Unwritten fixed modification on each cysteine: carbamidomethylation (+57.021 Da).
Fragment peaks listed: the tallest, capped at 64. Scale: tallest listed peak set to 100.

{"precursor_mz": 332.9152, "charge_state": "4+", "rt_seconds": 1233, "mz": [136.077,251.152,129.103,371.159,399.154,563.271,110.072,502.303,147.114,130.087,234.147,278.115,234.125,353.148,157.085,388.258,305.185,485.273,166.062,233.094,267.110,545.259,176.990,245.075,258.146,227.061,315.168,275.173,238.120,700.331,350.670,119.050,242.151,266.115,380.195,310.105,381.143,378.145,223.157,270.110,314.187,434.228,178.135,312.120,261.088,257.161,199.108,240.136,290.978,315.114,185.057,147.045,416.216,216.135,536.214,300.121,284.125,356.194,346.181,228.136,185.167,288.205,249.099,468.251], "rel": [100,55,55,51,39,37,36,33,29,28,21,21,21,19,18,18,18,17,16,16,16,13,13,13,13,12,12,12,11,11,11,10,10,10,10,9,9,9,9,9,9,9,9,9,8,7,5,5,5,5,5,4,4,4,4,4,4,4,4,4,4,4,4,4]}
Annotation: 147.114 is y1, 234.147 is y2, 305.185 is y3, 434.228 is y4, 563.271 is y5, 700.331 is y6, 350.670 is y6++, 129.103 is y1-H2O, 130.087 is y1-NH3, 216.135 is y2-H2O, 416.216 is y4-H2O, 545.259 is y5-H2O, 399.154 is b4-H2O, 380.195 is internal LHE, 110.072 is H immonium
Assignment: DETAVLHEEASK (99%)
Modified residues: none | Mass error: +4.6 ppm | Bond coverage: 6 of 11 | Protein: Coiled-coil domain-containing protein 107 (CCDC107, Q8WV48) | Residues: 89-100 | Taxon: Homo sapiens | Precursor neutral mass: 1327.632 Da | Order not fixed by the main ion series: D1-L6

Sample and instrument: The specimen is from Homo sapiens. The proteins had been digested by trypsin. Which fragmentation method? HCD.